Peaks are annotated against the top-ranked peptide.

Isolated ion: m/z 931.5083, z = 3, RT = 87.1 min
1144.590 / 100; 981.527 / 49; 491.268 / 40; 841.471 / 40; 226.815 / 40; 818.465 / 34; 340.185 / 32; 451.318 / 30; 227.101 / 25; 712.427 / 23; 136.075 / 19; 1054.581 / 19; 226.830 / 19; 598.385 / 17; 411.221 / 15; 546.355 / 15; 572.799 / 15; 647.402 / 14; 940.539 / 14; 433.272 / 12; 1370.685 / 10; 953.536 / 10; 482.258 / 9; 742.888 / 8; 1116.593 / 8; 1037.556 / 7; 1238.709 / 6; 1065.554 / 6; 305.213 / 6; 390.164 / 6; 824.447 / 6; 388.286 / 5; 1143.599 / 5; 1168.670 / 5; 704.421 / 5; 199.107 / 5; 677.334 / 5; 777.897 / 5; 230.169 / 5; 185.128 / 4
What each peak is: 451.32 (y1) | 598.39 (y2) | 712.43 (y3) | 841.47 (y4) | 940.54 (y5) | 1054.58 (y6) | 1238.71 (y8) | 433.27 (b1) | 546.36 (b2) | 647.40 (b3) | 704.42 (b4) | 818.47 (b5) | 981.53 (b6) | 1144.59 (b7) | 1370.69 (b9) | 824.45 (y4-NH3) | 1037.56 (y6-NH3) | 953.54 (a6) | 1116.59 (a7) | 185.13 (internal LA) | 199.11 (internal PE-CO) | 227.10 (internal PE) | 340.19 (internal PEL) | 390.16 (internal YPE) | 411.22 (internal PELA) | 482.26 (internal PELAA) | 136.08 (imm Y) | 305.21 (cleaved tag)
Best match: [+304.2071]-QITGNYYPELAALNVENFK[+304.2071]
ID confidence: 0.99
Mods: a TMTpro tag on the N-terminus and a TMTpro tag on K19
Chemical formula: C116[13C]14H200N26[15N]4O37
Precursor error: -0.4 ppm
Share of listed intensity explained: 77%
Bonds covered: 15 of 18
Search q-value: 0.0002

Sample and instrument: Cleavage enzyme: trypsin. The spectra were recorded on Orbitrap Fusion Lumos.